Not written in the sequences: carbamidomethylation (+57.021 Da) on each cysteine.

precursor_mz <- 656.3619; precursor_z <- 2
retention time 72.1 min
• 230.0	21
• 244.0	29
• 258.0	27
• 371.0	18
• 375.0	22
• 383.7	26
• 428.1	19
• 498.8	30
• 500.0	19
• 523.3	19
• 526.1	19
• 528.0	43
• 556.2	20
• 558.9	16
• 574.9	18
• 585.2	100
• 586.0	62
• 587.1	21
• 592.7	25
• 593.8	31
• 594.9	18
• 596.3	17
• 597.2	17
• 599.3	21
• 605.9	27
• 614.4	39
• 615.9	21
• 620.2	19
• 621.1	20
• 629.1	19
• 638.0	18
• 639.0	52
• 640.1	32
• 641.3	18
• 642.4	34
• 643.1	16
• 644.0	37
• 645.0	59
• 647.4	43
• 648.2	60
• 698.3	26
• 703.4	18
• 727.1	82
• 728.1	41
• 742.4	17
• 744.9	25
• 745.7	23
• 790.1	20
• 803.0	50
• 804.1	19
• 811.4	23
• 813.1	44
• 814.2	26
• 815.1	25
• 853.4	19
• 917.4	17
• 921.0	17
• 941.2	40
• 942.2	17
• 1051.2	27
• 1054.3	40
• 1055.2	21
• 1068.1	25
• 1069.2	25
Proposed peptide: WALQDIPIMPK, almost certain, 99%
PTMs: none
Molecular formula: C62H98N14O15S
Calculated mass: 1310.7057 Da
Precursor mass error: +2.7 ppm
Measured neutral mass: 1310.709 Da
Matched peaks:
• 230.0	21 (a2)
• 244.0	29 (y2)
• 258.0	27 (b2)
• 371.0	18 (b3)
• 375.0	22 (y3)
• 383.7	26 (unassigned)
• 428.1	19 (unassigned)
• 498.8	30 (b4)
• 500.0	19 (unassigned)
• 523.3	19 (unassigned)
• 526.1	19 (unassigned)
• 528.0	43 (y9++)
• 556.2	20 (unassigned)
• 558.9	16 (unassigned)
• 574.9	18 (unassigned)
• 585.2	100 (y5)
• 586.0	62 (unassigned)
• 587.1	21 (unassigned)
• 592.7	25 (unassigned)
• 593.8	31 (unassigned)
• 594.9	18 (unassigned)
• 596.3	17 (unassigned)
• 597.2	17 (unassigned)
• 599.3	21 (unassigned)
• 605.9	27 (unassigned)
• 614.4	39 (unassigned)
• 615.9	21 (unassigned)
• 620.2	19 (unassigned)
• 621.1	20 (unassigned)
• 629.1	19 (unassigned)
• 638.0	18 (unassigned)
• 639.0	52 (unassigned)
• 640.1	32 (unassigned)
• 641.3	18 (unassigned)
• 642.4	34 (unassigned)
• 643.1	16 (unassigned)
• 644.0	37 (unassigned)
• 645.0	59 (unassigned)
• 647.4	43 (precursor-H2O++)
• 648.2	60 (unassigned)
• 698.3	26 (y6)
• 703.4	18 (unassigned)
• 727.1	82 (b6)
• 728.1	41 (b6 M+1)
• 742.4	17 (unassigned)
• 744.9	25 (unassigned)
• 745.7	23 (unassigned)
• 790.1	20 (unassigned)
• 803.0	50 (unassigned)
• 804.1	19 (unassigned)
• 811.4	23 (unassigned)
• 813.1	44 (y7)
• 814.2	26 (y7 M+1)
• 815.1	25 (unassigned)
• 853.4	19 (unassigned)
• 917.4	17 (unassigned)
• 921.0	17 (unassigned)
• 941.2	40 (y8)
• 942.2	17 (y8 M+1)
• 1051.2	27 (unassigned)
• 1054.3	40 (y9)
• 1055.2	21 (y9 M+1)
• 1068.1	25 (unassigned)
• 1069.2	25 (unassigned)

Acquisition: Digestion: trypsin. Fragmentation was done with CID. Expect fragment mass errors of up to 0.5 m/z.